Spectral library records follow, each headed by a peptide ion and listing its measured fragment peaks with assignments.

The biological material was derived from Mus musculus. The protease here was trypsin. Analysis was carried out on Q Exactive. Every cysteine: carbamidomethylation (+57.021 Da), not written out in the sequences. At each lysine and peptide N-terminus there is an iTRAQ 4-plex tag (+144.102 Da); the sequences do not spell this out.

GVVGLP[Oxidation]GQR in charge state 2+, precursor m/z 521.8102
mz 101.071, rel_int 15, ann imm Q / mz 110.071, rel_int 75
mz 112.087, rel_int 22, ann imm R-NH3 / mz 136.076, rel_int 97
mz 145.108, rel_int 269, ann intact tag / mz 156.077, rel_int 40
mz 158.093, rel_int 43, ann y1-NH3 / mz 163.119, rel_int 24
mz 171.077, rel_int 26, ann internal P[Oxidation]G / mz 174.135, rel_int 111, ann a1
mz 175.119, rel_int 301, ann y1 / mz 188.103, rel_int 45
mz 202.130, rel_int 366, ann b1 / mz 213.098, rel_int 15
mz 216.182, rel_int 91 / mz 226.119, rel_int 22
mz 228.182, rel_int 26 / mz 230.114, rel_int 56
mz 244.178, rel_int 167 / mz 258.194, rel_int 16
mz 259.152, rel_int 20 / mz 260.106, rel_int 47
mz 261.090, rel_int 40 / mz 264.182, rel_int 17
mz 268.140, rel_int 17 / mz 269.124, rel_int 15
mz 271.140, rel_int 27 / mz 273.204, rel_int 328, ann a2
mz 278.117, rel_int 27 / mz 286.151, rel_int 34, ann y2-NH3
mz 291.215, rel_int 342 / mz 292.178, rel_int 47
mz 299.135, rel_int 116, ann internal P[Oxidation]GQ / mz 300.215, rel_int 31
mz 301.199, rel_int 473, ann b2 / mz 303.178, rel_int 25, ann y2
mz 305.177, rel_int 15 / mz 313.186, rel_int 19
mz 316.162, rel_int 34 / mz 326.146, rel_int 23
mz 328.125, rel_int 18 / mz 333.172, rel_int 43
mz 335.150, rel_int 30 / mz 343.173, rel_int 16, ann y3-NH3
mz 360.138, rel_int 39 / mz 360.200, rel_int 20, ann y3
mz 372.237, rel_int 78 / mz 372.273, rel_int 128, ann a3
mz 390.194, rel_int 18 / mz 390.247, rel_int 52
mz 394.154, rel_int 27 / mz 400.268, rel_int 214, ann b3
mz 402.247, rel_int 16 / mz 406.240, rel_int 18
mz 413.214, rel_int 59 / mz 413.705, rel_int 21
mz 420.258, rel_int 30 / mz 422.253, rel_int 17
mz 438.209, rel_int 15 / mz 439.193, rel_int 88
mz 446.256, rel_int 22 / mz 450.249, rel_int 15
mz 456.220, rel_int 436, ann y4-NH3 / mz 457.289, rel_int 442, ann b4
mz 463.264, rel_int 29 / mz 473.247, rel_int 340, ann y4
mz 477.280, rel_int 26 / mz 485.284, rel_int 17
mz 489.761, rel_int 32 / mz 489.802, rel_int 24
mz 499.299, rel_int 18 / mz 499.764, rel_int 16
mz 503.218, rel_int 22 / mz 503.293, rel_int 18
mz 504.261, rel_int 37 / mz 512.807, rel_int 24, ann p-H2O++
mz 517.297, rel_int 16 / mz 519.237, rel_int 16
mz 531.213, rel_int 24 / mz 542.379, rel_int 99, ann a5
mz 550.295, rel_int 41 / mz 561.299, rel_int 16
mz 570.374, rel_int 189, ann b5 / mz 586.331, rel_int 86, ann y5
mz 600.236, rel_int 22 / mz 618.245, rel_int 51
mz 626.324, rel_int 22, ann y6-NH3 / mz 630.379, rel_int 20
mz 643.353, rel_int 736, ann y6 / mz 651.341, rel_int 15
mz 690.344, rel_int 17 / mz 725.394, rel_int 17, ann y7-NH3
mz 740.444, rel_int 22, ann b7 / mz 742.421, rel_int 527, ann y7
mz 749.286, rel_int 25 / mz 834.412, rel_int 21
mz 841.490, rel_int 217, ann y8 / mz 880.502, rel_int 15
mz 881.491, rel_int 22 / mz 898.512, rel_int 1000
ID confidence: high, 90%

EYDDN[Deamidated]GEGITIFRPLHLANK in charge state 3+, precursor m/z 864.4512
mz 110.071, rel_int 431, ann imm H / mz 120.081, rel_int 159, ann imm F
mz 136.076, rel_int 358, ann imm Y / mz 143.118, rel_int 90
mz 145.109, rel_int 884, ann intact tag / mz 158.092, rel_int 94
mz 175.119, rel_int 625 / mz 187.071, rel_int 130, ann internal GE
mz 187.144, rel_int 118 / mz 188.150, rel_int 275
mz 223.155, rel_int 108, ann internal LH-CO / mz 225.123, rel_int 81
mz 228.182, rel_int 209 / mz 229.082, rel_int 91
mz 231.061, rel_int 111, ann internal DD / mz 242.150, rel_int 107
mz 244.093, rel_int 279, ann internal GEG / mz 246.156, rel_int 802, ann a1
mz 247.107, rel_int 99 / mz 251.151, rel_int 178, ann internal LH
mz 254.149, rel_int 92, ann internal GIT-H2O / mz 258.108, rel_int 151
mz 260.136, rel_int 684 / mz 261.157, rel_int 84
mz 265.118, rel_int 131 / mz 272.161, rel_int 79, ann internal GIT
mz 274.152, rel_int 990, ann b1 / mz 275.102, rel_int 82
mz 277.162, rel_int 84 / mz 286.151, rel_int 115
mz 287.150, rel_int 182 / mz 288.083, rel_int 75, ann internal DN[Deamidated]G
mz 291.215, rel_int 929, ann y1 / mz 302.098, rel_int 76, ann internal N[Deamidated]GE
mz 303.178, rel_int 101 / mz 304.177, rel_int 78, ann internal FR
mz 346.088, rel_int 81, ann internal DDN[Deamidated] / mz 348.203, rel_int 163, ann internal PLH
mz 360.200, rel_int 189 / mz 371.194, rel_int 167
mz 388.195, rel_int 507 / mz 388.231, rel_int 212, ann y2-NH3
mz 405.257, rel_int 719, ann y2 / mz 407.204, rel_int 92
mz 416.261, rel_int 257 / mz 437.214, rel_int 356, ann b2
mz 454.241, rel_int 108 / mz 461.288, rel_int 111, ann internal PLHL
mz 476.295, rel_int 1000, ann y3 / mz 507.269, rel_int 436
mz 532.325, rel_int 115, ann internal PLHLA / mz 535.264, rel_int 417
mz 545.305, rel_int 120 / mz 552.243, rel_int 835, ann b3
mz 589.379, rel_int 550, ann y4 / mz 649.259, rel_int 77, ann b4-H2O
mz 665.262, rel_int 139 / mz 667.269, rel_int 710, ann b4
mz 670.331, rel_int 156 / mz 673.363, rel_int 110
mz 698.328, rel_int 136 / mz 726.439, rel_int 299, ann y5
mz 733.364, rel_int 142 / mz 764.288, rel_int 86, ann b5-H2O
mz 782.296, rel_int 596, ann b5 / mz 786.445, rel_int 397
mz 812.367, rel_int 175 / mz 812.496, rel_int 238, ann y13++
mz 839.320, rel_int 244, ann b6 / mz 905.528, rel_int 369, ann y15++
mz 915.490, rel_int 145 / mz 936.574, rel_int 495, ann y7
mz 941.411, rel_int 163 / mz 963.039, rel_int 75, ann y16++
mz 968.357, rel_int 210, ann b7 / mz 1012.513, rel_int 82
mz 1020.559, rel_int 77, ann y17++ / mz 1025.378, rel_int 334, ann b8
mz 1029.532, rel_int 401 / mz 1075.651, rel_int 87, ann y8-NH3
mz 1078.567, rel_int 75 / mz 1160.099, rel_int 103
mz 1192.596, rel_int 468 / mz 1215.616, rel_int 88
mz 1221.509, rel_int 131, ann b10-H2O / mz 1222.714, rel_int 105, ann y9-NH3
mz 1224.122, rel_int 84 / mz 1239.753, rel_int 173, ann y9
mz 1335.777, rel_int 88 / mz 1339.669, rel_int 171
mz 1352.816, rel_int 85 / mz 1450.689, rel_int 114
mz 1453.878, rel_int 182, ann y11 / mz 1467.719, rel_int 134
mz 1468.724, rel_int 154 / mz 1479.888, rel_int 89
mz 1520.820, rel_int 79 / mz 1565.756, rel_int 88
mz 1582.748, rel_int 352 / mz 1666.951, rel_int 73
ID confidence: very high, 99%

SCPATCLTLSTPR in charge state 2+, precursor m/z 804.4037
mz 132.070, rel_int 116 / mz 143.118, rel_int 131
mz 145.109, rel_int 423, ann intact tag / mz 149.619, rel_int 54
mz 149.641, rel_int 55 / mz 169.097, rel_int 48
mz 175.119, rel_int 114, ann y1 / mz 185.128, rel_int 76
mz 189.091, rel_int 689 / mz 203.143, rel_int 94
mz 204.146, rel_int 134, ann a1 / mz 214.129, rel_int 58
mz 227.175, rel_int 32 / mz 228.182, rel_int 88
mz 230.198, rel_int 41 / mz 231.138, rel_int 38
mz 232.141, rel_int 228, ann b1 / mz 245.077, rel_int 49
mz 246.127, rel_int 34 / mz 252.134, rel_int 45, ann internal PAT-H2O
mz 253.191, rel_int 34 / mz 255.145, rel_int 192, ann y2-NH3
mz 256.168, rel_int 53 / mz 258.193, rel_int 69
mz 262.085, rel_int 38 / mz 270.144, rel_int 52, ann internal PAT
mz 272.171, rel_int 179, ann y2 / mz 274.180, rel_int 1000
mz 284.161, rel_int 54 / mz 291.215, rel_int 736
mz 302.175, rel_int 536 / mz 308.173, rel_int 129
mz 313.158, rel_int 39 / mz 328.190, rel_int 39
mz 329.128, rel_int 56, ann internal CPA / mz 345.218, rel_int 40
mz 346.167, rel_int 50 / mz 357.159, rel_int 74, ann internal TCL-H2O
mz 357.263, rel_int 35 / mz 362.252, rel_int 552
mz 364.177, rel_int 204, ann a2 / mz 373.215, rel_int 62, ann y3
mz 374.160, rel_int 77, ann b2-H2O / mz 375.170, rel_int 66, ann internal TCL
mz 378.246, rel_int 156 / mz 384.195, rel_int 59
mz 387.264, rel_int 108 / mz 392.172, rel_int 174, ann b2
mz 392.262, rel_int 45 / mz 404.299, rel_int 46
mz 415.259, rel_int 139 / mz 421.257, rel_int 169
mz 430.176, rel_int 56, ann internal CPAT / mz 458.206, rel_int 53
mz 458.302, rel_int 54 / mz 460.251, rel_int 82, ann y4
mz 475.336, rel_int 174 / mz 486.294, rel_int 47
mz 506.346, rel_int 35 / mz 519.302, rel_int 42
mz 532.267, rel_int 40, ann a4 / mz 534.338, rel_int 83
mz 543.258, rel_int 38, ann internal PATCL / mz 560.263, rel_int 121, ann b4
mz 562.367, rel_int 100 / mz 573.336, rel_int 264, ann y5
mz 604.342, rel_int 253 / mz 619.390, rel_int 180
mz 626.296, rel_int 63 / mz 643.298, rel_int 36, ann b5-H2O
mz 650.293, rel_int 38 / mz 661.309, rel_int 45, ann b5
mz 674.382, rel_int 95, ann y6 / mz 686.421, rel_int 35
mz 718.387, rel_int 36 / mz 720.437, rel_int 112
mz 730.330, rel_int 44 / mz 741.426, rel_int 267
mz 778.349, rel_int 52 / mz 787.477, rel_int 78
mz 807.468, rel_int 125 / mz 819.429, rel_int 33
mz 821.337, rel_int 51, ann b6 / mz 918.503, rel_int 33
mz 936.515, rel_int 91 / mz 947.496, rel_int 141, ann y8
mz 1004.525, rel_int 64 / mz 1017.457, rel_int 37, ann b8-H2O
mz 1048.543, rel_int 132, ann y9 / mz 1051.538, rel_int 96
mz 1075.545, rel_int 35 / mz 1119.578, rel_int 72, ann y10
mz 1122.576, rel_int 115 / mz 1172.608, rel_int 102
mz 1193.612, rel_int 121 / mz 1199.620, rel_int 42
mz 1216.635, rel_int 441, ann y11 / mz 1376.663, rel_int 109, ann y12
mz 1419.669, rel_int 99 / mz 1463.692, rel_int 239
ID confidence: very high, 99%

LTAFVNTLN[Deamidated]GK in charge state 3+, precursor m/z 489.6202
mz 102.055, rel_int 57 / mz 110.071, rel_int 53
mz 120.081, rel_int 537, ann imm F / mz 129.102, rel_int 27
mz 136.076, rel_int 137 / mz 145.108, rel_int 186, ann intact tag
mz 157.060, rel_int 28 / mz 158.092, rel_int 35
mz 159.091, rel_int 41 / mz 169.133, rel_int 34
mz 170.092, rel_int 30 / mz 175.119, rel_int 111
mz 183.112, rel_int 36 / mz 184.097, rel_int 63
mz 187.144, rel_int 103 / mz 188.151, rel_int 33
mz 197.128, rel_int 38 / mz 198.087, rel_int 93, ann internal NT-H2O
mz 201.123, rel_int 39, ann internal LN[Deamidated]-CO / mz 203.066, rel_int 48
mz 214.118, rel_int 33, ann internal VN / mz 216.098, rel_int 65, ann internal NT
mz 216.145, rel_int 31 / mz 219.149, rel_int 45
mz 228.052, rel_int 317 / mz 228.182, rel_int 58
mz 229.118, rel_int 69, ann internal LN[Deamidated] / mz 231.112, rel_int 32
mz 246.156, rel_int 101 / mz 246.192, rel_int 29
mz 249.159, rel_int 29 / mz 258.192, rel_int 91, ann b1
mz 260.136, rel_int 153 / mz 274.103, rel_int 39
mz 284.160, rel_int 31 / mz 290.213, rel_int 31
mz 291.215, rel_int 1000, ann y1 / mz 303.178, rel_int 68
mz 348.236, rel_int 805, ann y2 / mz 357.094, rel_int 77
mz 359.205, rel_int 108 / mz 359.241, rel_int 83, ann b2
mz 360.201, rel_int 45 / mz 361.180, rel_int 36
mz 362.252, rel_int 58 / mz 373.221, rel_int 58
mz 378.247, rel_int 30 / mz 386.217, rel_int 30
mz 386.252, rel_int 88 / mz 388.267, rel_int 28
mz 390.283, rel_int 73 / mz 392.262, rel_int 50
mz 400.984, rel_int 151 / mz 402.247, rel_int 32
mz 402.283, rel_int 51, ann a3 / mz 404.230, rel_int 69
mz 404.298, rel_int 267 / mz 412.268, rel_int 42, ann b3-H2O
mz 418.995, rel_int 49 / mz 422.256, rel_int 256
mz 428.275, rel_int 33 / mz 430.243, rel_int 80
mz 430.278, rel_int 577, ann b3 / mz 432.221, rel_int 28, ann internal AFVN
mz 444.294, rel_int 49 / mz 445.253, rel_int 45, ann y3-H2O
mz 461.263, rel_int 64 / mz 463.263, rel_int 593, ann y3
mz 471.303, rel_int 87 / mz 472.289, rel_int 233
mz 473.247, rel_int 33 / mz 475.335, rel_int 192
mz 477.279, rel_int 37 / mz 493.293, rel_int 262
mz 504.162, rel_int 32 / mz 516.289, rel_int 74
mz 525.317, rel_int 60 / mz 544.285, rel_int 931
mz 546.284, rel_int 53 / mz 549.353, rel_int 224, ann a4
mz 575.345, rel_int 32 / mz 576.347, rel_int 207, ann y4
mz 577.347, rel_int 732, ann b4 / mz 587.388, rel_int 73
mz 591.363, rel_int 38 / mz 600.347, rel_int 121
mz 608.321, rel_int 76 / mz 619.358, rel_int 165
mz 622.405, rel_int 56 / mz 629.374, rel_int 118
mz 636.310, rel_int 51 / mz 648.422, rel_int 32, ann a5
mz 657.370, rel_int 314 / mz 676.415, rel_int 234, ann b5
mz 677.403, rel_int 57 / mz 686.456, rel_int 31
mz 695.352, rel_int 275 / mz 751.449, rel_int 42
mz 790.457, rel_int 141, ann b6 / mz 873.498, rel_int 59, ann b7-H2O
ID confidence: very high, 99%

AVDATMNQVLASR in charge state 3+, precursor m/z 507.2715
mz 101.071, rel_int 51, ann imm Q / mz 104.053, rel_int 203, ann imm M
mz 110.071, rel_int 83 / mz 120.081, rel_int 45
mz 130.061, rel_int 22 / mz 132.077, rel_int 41
mz 136.076, rel_int 134 / mz 145.109, rel_int 90, ann intact tag
mz 157.134, rel_int 25, ann internal LA-CO / mz 158.092, rel_int 87, ann y1-NH3
mz 159.076, rel_int 21, ann internal AS / mz 159.091, rel_int 22
mz 175.119, rel_int 246, ann y1 / mz 182.129, rel_int 24
mz 183.113, rel_int 33 / mz 184.097, rel_int 37
mz 185.128, rel_int 36, ann internal LA / mz 185.165, rel_int 31, ann internal VL-CO
mz 188.151, rel_int 49, ann a1 / mz 200.139, rel_int 21, ann internal QV-CO
mz 209.056, rel_int 33 / mz 213.160, rel_int 28, ann internal VL
mz 216.146, rel_int 100, ann b1 / mz 226.082, rel_int 55
mz 226.155, rel_int 21 / mz 228.134, rel_int 29, ann internal QV
mz 243.109, rel_int 106, ann internal NQ / mz 244.165, rel_int 172
mz 245.124, rel_int 142, ann y2-NH3 / mz 246.090, rel_int 74, ann internal MN
mz 247.129, rel_int 82 / mz 250.119, rel_int 31
mz 259.153, rel_int 40 / mz 262.151, rel_int 99, ann y2
mz 271.183, rel_int 39 / mz 278.664, rel_int 40
mz 279.145, rel_int 39 / mz 280.128, rel_int 35
mz 287.220, rel_int 32, ann a2 / mz 291.215, rel_int 219
mz 292.662, rel_int 36 / mz 301.174, rel_int 23
mz 315.179, rel_int 32, ann y3-H2O / mz 315.215, rel_int 124, ann b2
mz 316.161, rel_int 96, ann y3-NH3 / mz 320.183, rel_int 43
mz 325.150, rel_int 25 / mz 328.198, rel_int 29, ann y6-H2O++
mz 332.242, rel_int 28 / mz 333.188, rel_int 315, ann y3
mz 342.177, rel_int 26, ann internal NQV / mz 344.182, rel_int 396
mz 357.122, rel_int 25 / mz 358.221, rel_int 108
mz 376.705, rel_int 40 / mz 404.299, rel_int 68
mz 405.258, rel_int 33 / mz 411.169, rel_int 30
mz 415.202, rel_int 24 / mz 418.224, rel_int 24
mz 428.230, rel_int 23 / mz 428.266, rel_int 30, ann y4-H2O
mz 429.244, rel_int 70, ann y4-NH3 / mz 429.294, rel_int 36
mz 430.242, rel_int 592, ann b3 / mz 446.272, rel_int 1000, ann y4
mz 457.290, rel_int 339 / mz 473.286, rel_int 25, ann a4
mz 476.753, rel_int 28 / mz 488.240, rel_int 68
mz 489.281, rel_int 24 / mz 499.274, rel_int 26
mz 501.279, rel_int 511, ann b4 / mz 541.351, rel_int 25
mz 545.341, rel_int 478, ann y5 / mz 555.322, rel_int 29
mz 556.359, rel_int 291 / mz 558.299, rel_int 131
mz 558.347, rel_int 25 / mz 574.331, rel_int 47, ann a5
mz 582.315, rel_int 28 / mz 583.314, rel_int 31
mz 584.316, rel_int 690, ann b5-H2O / mz 601.324, rel_int 34
mz 602.327, rel_int 473, ann b5 / mz 646.355, rel_int 27
mz 656.373, rel_int 111, ann y6-NH3 / mz 673.399, rel_int 156, ann y6
mz 715.357, rel_int 101, ann b6-H2O / mz 733.367, rel_int 87, ann b6
mz 770.416, rel_int 78, ann y7-NH3 / mz 781.384, rel_int 28
mz 787.443, rel_int 191, ann y7 / mz 798.416, rel_int 24
mz 847.410, rel_int 95, ann b7 / mz 864.434, rel_int 26
mz 868.428, rel_int 24 / mz 918.485, rel_int 24, ann y8
mz 958.447, rel_int 41, ann b8-NH3 / mz 975.468, rel_int 44, ann b8
ID confidence: very high, 99%